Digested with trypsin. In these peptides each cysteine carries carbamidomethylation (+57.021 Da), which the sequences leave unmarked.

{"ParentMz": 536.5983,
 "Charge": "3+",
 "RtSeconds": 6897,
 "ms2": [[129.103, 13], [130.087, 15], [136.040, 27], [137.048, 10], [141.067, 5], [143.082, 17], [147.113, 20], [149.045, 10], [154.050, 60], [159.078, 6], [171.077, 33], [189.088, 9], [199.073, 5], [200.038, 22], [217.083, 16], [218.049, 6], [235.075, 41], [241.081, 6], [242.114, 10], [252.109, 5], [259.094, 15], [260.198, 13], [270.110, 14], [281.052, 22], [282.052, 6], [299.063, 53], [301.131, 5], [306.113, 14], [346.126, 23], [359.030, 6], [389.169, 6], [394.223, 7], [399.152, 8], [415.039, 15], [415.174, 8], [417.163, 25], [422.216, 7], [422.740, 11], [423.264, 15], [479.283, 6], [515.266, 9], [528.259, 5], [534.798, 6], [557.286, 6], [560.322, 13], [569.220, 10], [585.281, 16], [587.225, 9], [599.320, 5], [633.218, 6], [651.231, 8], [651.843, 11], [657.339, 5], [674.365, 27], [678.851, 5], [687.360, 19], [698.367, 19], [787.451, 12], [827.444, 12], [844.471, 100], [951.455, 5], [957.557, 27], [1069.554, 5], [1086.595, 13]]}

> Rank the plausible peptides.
{"SM(ox)ASEEIGLNHYLK": 0.99}

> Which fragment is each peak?
844.471,y7
235.075,b2
171.077,b2-64
957.557,y8
674.365,y5
417.163,int. ASEE
346.126,int. SEE
147.113,y1
687.360,y12^2
217.083,int. SE
259.094,int. EE
423.264,y3
130.087,y1-17
306.113,b3
1086.595,y9
129.103,y1-18
260.198,y2
560.322,y4
787.451,y6
827.444,y7-17
422.740,y7^2
651.843,y11^2
242.114,b3-64
189.088,int. SE-28
515.266,parent-64^3
651.231,b6
415.174,int. NHY
422.216,int. GLNH
534.798,y9-18^2
633.218,b6-18
479.283,y8^2
241.081,int. EE-18
159.078,int. AS
657.339,y5-17
301.131,int. HY
528.259,int. LNHY
599.320,y10-18^2
252.109,int. NH
678.851,y12-17^2
141.067,int. AS-18
199.073,int. SE-18

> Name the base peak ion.
The m/z 844.471 peak is y7, meaning the last 7 residues (GLNHYLK), charge 1+.

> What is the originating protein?
Iron-sulfur cluster-binding protein (DD776_01115, A0A438W3E0, Helicobacter pylori), residues 115 to 128; it is shared, with other genes numbering 35.

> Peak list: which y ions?
y1, y2, y3, y4, y5, y6, y7, y8, y9, y11 and y12.